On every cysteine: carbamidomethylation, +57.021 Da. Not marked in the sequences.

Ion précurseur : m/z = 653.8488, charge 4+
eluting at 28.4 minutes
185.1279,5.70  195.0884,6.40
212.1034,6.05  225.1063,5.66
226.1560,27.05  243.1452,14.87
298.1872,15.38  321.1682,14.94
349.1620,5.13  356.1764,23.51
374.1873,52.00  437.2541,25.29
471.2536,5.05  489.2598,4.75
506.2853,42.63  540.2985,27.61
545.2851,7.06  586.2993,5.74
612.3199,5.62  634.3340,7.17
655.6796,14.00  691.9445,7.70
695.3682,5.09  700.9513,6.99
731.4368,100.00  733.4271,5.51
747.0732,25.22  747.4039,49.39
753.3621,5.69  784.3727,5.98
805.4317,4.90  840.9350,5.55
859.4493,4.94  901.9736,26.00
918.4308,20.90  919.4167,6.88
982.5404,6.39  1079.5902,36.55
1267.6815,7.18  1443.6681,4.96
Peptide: GGKMPGGPKPGGGPGLSTPGGHPKPPHR
P(correct): 0.90
Chemical formula: C114H182N38O31S; Monoisotopic mass: 2611.3554 Da; Explained intensity: 75%; Bond coverage: 8 of 27; Neutral mass: 2611.366 Da
Annotated peaks: y4 (506.2853), y6 +PK (731.4368), y9 +GGH (982.5404), y10 +P (1079.5902), y10²⁺ (540.2985), y12 +ST (1267.6815), y12²⁺ (634.3340), y19²⁺ (901.9736), y24³⁺ (747.0732), b3 +GGK (243.1452), b4 +M (374.1873), y4-NH3 (489.2598), b4-H2O (356.1764), internal GH (195.0884), internal PGG (212.1034), internal PK (226.1560), internal PGGH (349.1620), internal PGGPK (437.2541), y24³⁺ 13C (747.4039)

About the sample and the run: The sample was taken from Homo sapiens. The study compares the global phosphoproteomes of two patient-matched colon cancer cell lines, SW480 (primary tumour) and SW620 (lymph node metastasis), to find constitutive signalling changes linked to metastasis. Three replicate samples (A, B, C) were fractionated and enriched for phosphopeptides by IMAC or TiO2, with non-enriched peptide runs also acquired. Experimental condition: material: cultured colon cancer cells; method: Q Exactive LC-MS/MS. Cleaved with trypsin. The fragments were produced by HCD.